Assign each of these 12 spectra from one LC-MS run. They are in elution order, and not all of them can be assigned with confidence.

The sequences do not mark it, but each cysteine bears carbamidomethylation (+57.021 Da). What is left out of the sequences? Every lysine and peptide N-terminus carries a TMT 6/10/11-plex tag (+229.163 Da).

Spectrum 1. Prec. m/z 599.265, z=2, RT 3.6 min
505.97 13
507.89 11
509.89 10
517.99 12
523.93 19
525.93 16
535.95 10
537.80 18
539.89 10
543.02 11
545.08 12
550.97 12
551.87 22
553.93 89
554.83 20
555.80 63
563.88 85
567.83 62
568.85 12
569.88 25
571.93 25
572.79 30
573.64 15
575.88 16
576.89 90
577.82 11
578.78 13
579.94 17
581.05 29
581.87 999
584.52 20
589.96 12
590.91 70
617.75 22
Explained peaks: no ion series assigned
What it could be: unknown

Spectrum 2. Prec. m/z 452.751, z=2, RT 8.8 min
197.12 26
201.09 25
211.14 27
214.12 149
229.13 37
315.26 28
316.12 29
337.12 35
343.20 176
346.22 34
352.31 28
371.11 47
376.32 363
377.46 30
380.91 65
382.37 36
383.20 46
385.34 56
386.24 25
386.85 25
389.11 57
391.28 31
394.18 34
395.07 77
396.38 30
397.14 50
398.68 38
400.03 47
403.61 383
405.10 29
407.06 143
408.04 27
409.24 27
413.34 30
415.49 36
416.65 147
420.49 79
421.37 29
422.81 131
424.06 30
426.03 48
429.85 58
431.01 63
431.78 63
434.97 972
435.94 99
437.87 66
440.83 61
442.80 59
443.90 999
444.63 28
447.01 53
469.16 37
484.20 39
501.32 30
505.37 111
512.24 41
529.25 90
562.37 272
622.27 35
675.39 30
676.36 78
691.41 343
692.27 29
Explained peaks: no ion series assigned
What it could be: no confident match

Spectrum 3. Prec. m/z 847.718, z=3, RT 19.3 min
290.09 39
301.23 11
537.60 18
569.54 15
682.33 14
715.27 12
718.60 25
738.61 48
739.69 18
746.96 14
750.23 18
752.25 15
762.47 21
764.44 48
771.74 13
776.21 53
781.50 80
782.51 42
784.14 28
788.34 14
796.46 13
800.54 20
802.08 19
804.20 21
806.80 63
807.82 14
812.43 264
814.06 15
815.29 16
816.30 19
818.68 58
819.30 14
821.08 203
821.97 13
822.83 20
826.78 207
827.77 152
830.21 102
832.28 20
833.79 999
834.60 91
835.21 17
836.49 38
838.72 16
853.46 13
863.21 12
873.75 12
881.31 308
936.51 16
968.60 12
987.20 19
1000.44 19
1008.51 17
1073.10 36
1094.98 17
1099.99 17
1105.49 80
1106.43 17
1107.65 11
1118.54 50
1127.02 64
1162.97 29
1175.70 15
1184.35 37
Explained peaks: no ion series assigned
What it could be: no confident match

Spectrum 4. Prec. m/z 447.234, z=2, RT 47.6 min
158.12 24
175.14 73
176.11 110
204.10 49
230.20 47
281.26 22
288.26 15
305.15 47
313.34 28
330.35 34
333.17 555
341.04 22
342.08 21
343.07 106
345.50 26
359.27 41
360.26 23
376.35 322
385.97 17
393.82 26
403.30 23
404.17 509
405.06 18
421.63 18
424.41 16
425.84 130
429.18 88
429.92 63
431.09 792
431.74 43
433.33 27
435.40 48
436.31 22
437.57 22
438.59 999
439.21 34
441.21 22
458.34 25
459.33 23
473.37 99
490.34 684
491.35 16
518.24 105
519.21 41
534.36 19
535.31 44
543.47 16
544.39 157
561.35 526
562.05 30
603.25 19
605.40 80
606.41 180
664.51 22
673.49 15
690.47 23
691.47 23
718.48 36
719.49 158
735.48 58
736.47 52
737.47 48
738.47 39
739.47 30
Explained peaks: no ion series assigned
What it could be: no peptide assigned

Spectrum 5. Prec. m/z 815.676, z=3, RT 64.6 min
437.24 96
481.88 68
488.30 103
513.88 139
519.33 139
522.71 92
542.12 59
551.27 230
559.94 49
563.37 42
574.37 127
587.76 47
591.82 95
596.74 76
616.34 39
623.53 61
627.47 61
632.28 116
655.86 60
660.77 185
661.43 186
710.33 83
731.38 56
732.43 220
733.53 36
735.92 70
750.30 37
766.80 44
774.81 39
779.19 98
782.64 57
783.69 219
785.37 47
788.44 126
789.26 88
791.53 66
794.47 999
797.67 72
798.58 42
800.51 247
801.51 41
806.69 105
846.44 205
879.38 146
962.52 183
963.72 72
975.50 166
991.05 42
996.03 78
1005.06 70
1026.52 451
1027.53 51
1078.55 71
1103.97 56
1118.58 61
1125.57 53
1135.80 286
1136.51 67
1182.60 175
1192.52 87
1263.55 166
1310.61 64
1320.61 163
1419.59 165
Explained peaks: no ion series assigned
What it could be: no peptide assigned

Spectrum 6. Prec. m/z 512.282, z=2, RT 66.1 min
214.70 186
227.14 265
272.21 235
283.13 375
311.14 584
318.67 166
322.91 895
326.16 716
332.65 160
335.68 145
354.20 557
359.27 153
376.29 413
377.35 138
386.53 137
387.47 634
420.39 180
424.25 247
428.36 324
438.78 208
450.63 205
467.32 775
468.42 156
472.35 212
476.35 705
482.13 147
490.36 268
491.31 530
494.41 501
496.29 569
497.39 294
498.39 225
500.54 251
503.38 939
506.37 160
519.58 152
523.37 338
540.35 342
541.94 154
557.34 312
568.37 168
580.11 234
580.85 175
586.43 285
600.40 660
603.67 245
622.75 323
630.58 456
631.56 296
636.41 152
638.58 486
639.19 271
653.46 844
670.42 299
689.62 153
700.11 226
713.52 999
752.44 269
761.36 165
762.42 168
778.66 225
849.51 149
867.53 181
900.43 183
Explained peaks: no ion series assigned
What it could be: no peptide assigned

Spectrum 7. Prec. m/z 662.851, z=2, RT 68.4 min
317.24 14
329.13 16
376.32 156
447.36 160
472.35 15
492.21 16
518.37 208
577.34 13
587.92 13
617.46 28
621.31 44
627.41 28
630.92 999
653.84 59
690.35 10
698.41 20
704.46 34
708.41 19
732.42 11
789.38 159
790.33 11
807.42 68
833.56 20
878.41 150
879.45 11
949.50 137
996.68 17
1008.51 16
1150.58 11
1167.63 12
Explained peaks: 376.32 y1 +K, 447.36 y2 +A, 317.24 b1 +S, 577.34 b3 +EM, 878.41 b5 +DW, 949.50 b6 +A, 653.84 p-H2O 2+
What it could be:
* SEMDWAK (moderate)

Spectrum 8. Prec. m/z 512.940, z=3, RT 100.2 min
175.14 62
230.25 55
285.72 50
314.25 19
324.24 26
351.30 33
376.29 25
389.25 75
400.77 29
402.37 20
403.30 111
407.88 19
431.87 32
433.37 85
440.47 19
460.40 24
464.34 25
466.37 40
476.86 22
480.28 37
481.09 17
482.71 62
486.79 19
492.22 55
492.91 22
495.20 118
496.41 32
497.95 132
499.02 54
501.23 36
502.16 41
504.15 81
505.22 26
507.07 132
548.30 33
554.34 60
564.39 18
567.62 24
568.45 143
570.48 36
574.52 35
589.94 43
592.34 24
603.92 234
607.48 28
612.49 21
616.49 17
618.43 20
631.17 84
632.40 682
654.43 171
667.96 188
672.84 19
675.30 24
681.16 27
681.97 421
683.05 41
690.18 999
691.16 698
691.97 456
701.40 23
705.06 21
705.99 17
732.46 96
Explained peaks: no ion series assigned
What it could be: no reliable match

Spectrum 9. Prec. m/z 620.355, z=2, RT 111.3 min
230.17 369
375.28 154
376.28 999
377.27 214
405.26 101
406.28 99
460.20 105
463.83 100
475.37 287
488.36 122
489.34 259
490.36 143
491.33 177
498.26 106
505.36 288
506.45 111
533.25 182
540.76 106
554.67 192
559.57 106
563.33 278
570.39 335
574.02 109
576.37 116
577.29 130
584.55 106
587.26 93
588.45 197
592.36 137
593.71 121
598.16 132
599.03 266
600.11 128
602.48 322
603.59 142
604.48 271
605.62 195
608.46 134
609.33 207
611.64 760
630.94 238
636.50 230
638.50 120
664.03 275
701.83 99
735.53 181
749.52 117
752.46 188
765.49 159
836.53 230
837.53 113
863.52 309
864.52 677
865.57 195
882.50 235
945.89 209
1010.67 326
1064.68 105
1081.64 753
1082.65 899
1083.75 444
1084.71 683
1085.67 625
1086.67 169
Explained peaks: no ion series assigned
What it could be: no confident match

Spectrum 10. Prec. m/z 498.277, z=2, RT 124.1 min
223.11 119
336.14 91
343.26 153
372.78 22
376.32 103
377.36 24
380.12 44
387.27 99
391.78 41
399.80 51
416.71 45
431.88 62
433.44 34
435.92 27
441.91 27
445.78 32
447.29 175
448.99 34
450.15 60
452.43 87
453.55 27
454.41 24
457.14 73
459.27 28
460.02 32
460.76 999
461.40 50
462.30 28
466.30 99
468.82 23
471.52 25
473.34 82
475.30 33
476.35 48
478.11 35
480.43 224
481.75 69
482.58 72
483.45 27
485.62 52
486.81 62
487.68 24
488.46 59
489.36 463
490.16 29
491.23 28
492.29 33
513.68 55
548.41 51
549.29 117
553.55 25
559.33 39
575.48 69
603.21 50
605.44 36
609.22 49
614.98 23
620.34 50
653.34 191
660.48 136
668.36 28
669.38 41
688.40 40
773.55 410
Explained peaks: no ion series assigned
What it could be: no peptide assigned

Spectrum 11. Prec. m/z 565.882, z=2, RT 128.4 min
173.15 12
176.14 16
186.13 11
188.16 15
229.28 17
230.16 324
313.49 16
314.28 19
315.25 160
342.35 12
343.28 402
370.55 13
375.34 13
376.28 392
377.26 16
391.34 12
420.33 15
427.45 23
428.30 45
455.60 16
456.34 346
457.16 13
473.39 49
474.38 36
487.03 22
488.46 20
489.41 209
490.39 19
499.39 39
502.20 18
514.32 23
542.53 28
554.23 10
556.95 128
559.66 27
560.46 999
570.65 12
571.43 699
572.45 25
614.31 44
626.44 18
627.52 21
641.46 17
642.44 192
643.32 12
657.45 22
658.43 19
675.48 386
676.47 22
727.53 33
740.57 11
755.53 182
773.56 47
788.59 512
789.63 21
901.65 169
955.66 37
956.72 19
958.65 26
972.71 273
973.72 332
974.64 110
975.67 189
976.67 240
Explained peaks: no ion series assigned
What it could be: unassigned

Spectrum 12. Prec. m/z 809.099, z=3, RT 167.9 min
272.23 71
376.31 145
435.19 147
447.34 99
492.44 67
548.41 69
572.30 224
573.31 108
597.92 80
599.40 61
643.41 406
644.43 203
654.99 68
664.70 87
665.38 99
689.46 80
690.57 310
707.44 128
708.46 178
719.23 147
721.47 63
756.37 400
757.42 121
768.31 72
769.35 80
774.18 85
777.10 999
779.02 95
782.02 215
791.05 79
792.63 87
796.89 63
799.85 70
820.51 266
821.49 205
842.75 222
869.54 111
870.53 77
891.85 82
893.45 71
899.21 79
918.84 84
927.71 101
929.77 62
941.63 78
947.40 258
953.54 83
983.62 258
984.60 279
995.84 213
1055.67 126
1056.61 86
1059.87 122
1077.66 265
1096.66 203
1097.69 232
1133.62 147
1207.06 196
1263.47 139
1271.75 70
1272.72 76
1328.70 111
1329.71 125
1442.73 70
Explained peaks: no ion series assigned
What it could be: unknown

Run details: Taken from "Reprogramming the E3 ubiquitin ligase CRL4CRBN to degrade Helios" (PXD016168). Sample from Homo sapiens. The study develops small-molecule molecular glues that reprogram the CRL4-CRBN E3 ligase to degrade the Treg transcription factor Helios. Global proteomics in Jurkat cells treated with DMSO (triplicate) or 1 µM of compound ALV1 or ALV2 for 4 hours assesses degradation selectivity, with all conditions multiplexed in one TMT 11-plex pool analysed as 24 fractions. Sample details: run type: fraction series; strain: Jurkat; material: cells; health: T-cell acute lymphoblastic leukemia cell line; time: 4 hours; tmt channels: vehicle (DMSO) x3, ALV1 1 µM, ALV2 1 µM; fraction: 22. enzyme=trypsin. Recorded with CID fragmentation (instrument: Orbitrap Fusion Lumos). Low-resolution MS/MS; allow 0.5 m/z on fragment masses.